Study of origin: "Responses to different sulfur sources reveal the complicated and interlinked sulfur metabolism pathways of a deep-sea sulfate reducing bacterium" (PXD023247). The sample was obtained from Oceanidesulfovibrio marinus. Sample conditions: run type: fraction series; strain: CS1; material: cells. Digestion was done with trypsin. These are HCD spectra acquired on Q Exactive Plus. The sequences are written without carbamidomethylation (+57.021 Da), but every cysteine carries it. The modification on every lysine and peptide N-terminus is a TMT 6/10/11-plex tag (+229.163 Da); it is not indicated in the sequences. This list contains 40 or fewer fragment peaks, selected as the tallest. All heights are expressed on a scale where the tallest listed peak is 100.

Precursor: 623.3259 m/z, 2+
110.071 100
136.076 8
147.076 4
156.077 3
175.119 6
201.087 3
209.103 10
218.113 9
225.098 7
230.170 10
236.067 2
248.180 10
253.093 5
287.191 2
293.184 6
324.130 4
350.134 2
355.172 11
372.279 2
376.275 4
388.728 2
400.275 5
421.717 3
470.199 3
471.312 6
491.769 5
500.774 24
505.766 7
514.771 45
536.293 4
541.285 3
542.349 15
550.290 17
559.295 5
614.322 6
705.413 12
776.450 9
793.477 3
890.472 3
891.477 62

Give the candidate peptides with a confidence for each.
1) GIAAYADHAQ [99%]

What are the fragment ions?
H immonium (110.07), Y immonium (136.08), y1 (147.08), y2-NH3 (201.09), int(HA) (209.10), y2 (218.11), int(DH-CO) (225.10), whole tag (230.17), int(DH) (253.09), b1 (287.19), int(ADH) (324.13), int(YAD) (350.13), y3 (355.17), a2 (372.28), b2 (400.28), y4 (470.20), b3 (471.31), b8-H2O²⁺ (505.77), b8²⁺ (514.77), b9-H2O²⁺ (541.29), b4 (542.35), b9²⁺ (550.29), precursor-H2O²⁺ (614.32), b5 (705.41), b6 (776.45), b7 (891.48)

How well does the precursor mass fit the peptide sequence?
theoretical_mz=623.3249; error=+1.6 ppm.